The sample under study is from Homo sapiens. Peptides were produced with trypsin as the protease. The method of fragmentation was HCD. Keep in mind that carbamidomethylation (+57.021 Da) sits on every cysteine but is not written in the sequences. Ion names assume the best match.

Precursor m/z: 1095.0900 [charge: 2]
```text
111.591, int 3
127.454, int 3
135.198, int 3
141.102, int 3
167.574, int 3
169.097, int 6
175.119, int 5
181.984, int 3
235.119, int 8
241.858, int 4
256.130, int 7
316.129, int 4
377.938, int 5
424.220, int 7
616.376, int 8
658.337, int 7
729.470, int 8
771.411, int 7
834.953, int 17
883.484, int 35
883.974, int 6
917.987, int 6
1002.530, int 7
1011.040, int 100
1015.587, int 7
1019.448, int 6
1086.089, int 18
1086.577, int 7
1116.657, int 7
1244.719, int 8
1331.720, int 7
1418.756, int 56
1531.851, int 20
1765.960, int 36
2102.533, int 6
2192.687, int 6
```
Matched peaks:
y1: 175.119
y5: 616.376
y6: 729.470
y9: 1015.587
y10: 1116.657
y11: 1244.719
y12: 1331.720
y13: 1418.756
y14: 1531.851
y15²⁺: 834.953
y16: 1765.960
y16²⁺: 883.484
y19²⁺: 1011.040
b2: 169.097
b5: 424.220
b7: 658.337
b8: 771.411
y17-H2O²⁺: 917.987
y19-NH3²⁺: 1002.530
a2: 141.102
precursor-H2O²⁺: 1086.089
precursor-NH3²⁺: 1086.577
internal PH: 235.119
internal PAS: 256.130
Candidates:
  PAPASPHISSQTASQLSLLQR (very strong)
Modified residues: none; Formula: C94H157N29O31; Calculated mass: 2188.1600 Da; Precursor mass error: +2.5 ppm; Share of listed intensity explained: 89%; Backbone bonds with an ion: 12 of 20; Neutral mass: 2188.165 Da; Residues whose order the peaks leave open: P1-A2, P3-S5, A13-Q15, S17-Q20